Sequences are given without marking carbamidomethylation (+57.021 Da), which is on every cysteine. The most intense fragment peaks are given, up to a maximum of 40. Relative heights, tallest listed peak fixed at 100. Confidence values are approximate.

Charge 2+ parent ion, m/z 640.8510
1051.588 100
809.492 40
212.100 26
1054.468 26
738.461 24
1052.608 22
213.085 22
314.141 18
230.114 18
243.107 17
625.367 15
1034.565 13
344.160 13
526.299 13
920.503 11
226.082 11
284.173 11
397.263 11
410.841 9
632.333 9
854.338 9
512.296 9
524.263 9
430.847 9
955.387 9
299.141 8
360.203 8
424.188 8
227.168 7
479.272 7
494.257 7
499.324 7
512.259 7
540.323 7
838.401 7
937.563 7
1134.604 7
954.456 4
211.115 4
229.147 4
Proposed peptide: NVNQSLLDLHK [90%]
Chemical formula: C55H93N17O18; Calculated monoisotopic mass: 1279.6884 Da; Error: -0.8 ppm; Bond coverage: 6 of 10; Residues whose order the peaks leave open: N1-S5
Peak identities: 284.173 is y2 | 397.263 is y3 | 512.296 is y4 | 625.367 is y5 | 738.461 is y6 | 1134.604 is b10 | 632.333 is parent-NH3++

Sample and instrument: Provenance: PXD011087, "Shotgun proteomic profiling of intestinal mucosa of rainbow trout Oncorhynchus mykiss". Material from Oncorhynchus mykiss was analysed. Conditions of this sample: material: posterior intestinal mucosa; treatment: Yersinia ruckeri biotype 2 (A7959-11) bath exposure; time: 3 days post exposure; extract: FASP tryptic digest. Digested with trypsin. Data were collected on TripleTOF 5600.